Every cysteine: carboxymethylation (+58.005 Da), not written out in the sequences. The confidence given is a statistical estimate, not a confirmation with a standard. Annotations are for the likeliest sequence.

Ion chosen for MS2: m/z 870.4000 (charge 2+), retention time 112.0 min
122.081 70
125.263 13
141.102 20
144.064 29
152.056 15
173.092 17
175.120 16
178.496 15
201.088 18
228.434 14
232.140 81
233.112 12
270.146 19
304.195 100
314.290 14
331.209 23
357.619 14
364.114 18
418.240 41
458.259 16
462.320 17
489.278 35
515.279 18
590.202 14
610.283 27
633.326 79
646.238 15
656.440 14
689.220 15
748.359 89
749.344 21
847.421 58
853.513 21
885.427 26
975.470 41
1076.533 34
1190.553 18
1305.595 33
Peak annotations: y1 +R (175.120), y2 +G (232.140), y3 +V (331.209), y4 +S (418.240), y5 +A (489.278), y7 +GS (633.326), y8 +D (748.359), y9 +V (847.421), y10 +Q (975.470), y11 +T (1076.533), y12 +N (1190.553), y13 +D (1305.595), b3-H2O (270.146), b6-H2O (646.238), internal-TM(+15.99)D (364.114)
Shortlist:
* VSTM(+15.99)DNTQVDGSASVGR, confident, 99%
Elemental formula: C67H114N22O30S
Monoisotopic mass: 1738.7792 Da
Explained intensity: 53%
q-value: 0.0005
Source protein: Erythrocyte membrane protein band 4.1 like 1 (EPB41L1, F7GAZ8)
Protein's organism: Callithrix jacchus
Neutral mass: 1738.785 Da

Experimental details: Species in the dataset: Callithrix jacchus and Mus musculus. Digestion protease: trypsin. Run on Q Exactive HF-X, fragmented with HCD.